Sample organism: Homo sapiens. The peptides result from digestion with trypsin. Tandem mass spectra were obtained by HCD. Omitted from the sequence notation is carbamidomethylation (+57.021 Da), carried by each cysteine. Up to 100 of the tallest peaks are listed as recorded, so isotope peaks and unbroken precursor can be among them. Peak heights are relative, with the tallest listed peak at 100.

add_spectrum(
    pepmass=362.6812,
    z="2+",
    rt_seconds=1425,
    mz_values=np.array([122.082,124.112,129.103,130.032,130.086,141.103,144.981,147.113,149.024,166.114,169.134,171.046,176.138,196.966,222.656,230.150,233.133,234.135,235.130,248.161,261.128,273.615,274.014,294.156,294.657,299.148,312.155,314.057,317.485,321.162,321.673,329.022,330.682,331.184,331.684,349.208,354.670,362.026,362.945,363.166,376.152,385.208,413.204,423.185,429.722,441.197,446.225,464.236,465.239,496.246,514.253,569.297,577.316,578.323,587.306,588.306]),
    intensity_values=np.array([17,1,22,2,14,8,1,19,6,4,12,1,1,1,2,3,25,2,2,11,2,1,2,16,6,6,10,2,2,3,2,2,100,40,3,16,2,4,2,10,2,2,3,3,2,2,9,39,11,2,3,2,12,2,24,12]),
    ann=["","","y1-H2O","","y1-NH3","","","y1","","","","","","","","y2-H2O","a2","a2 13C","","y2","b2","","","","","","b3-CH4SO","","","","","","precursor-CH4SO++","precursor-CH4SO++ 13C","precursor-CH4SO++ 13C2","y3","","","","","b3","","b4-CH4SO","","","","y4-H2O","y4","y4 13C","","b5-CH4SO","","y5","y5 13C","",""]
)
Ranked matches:
1. M(+15.99)IDTTK (confident)
Molecular formula: C29H53N7O12S
Theoretical neutral mass: 723.3473 Da
Mass error: +0.8 ppm
Measured neutral mass: 723.348 Da
Residues the ladder does not order: none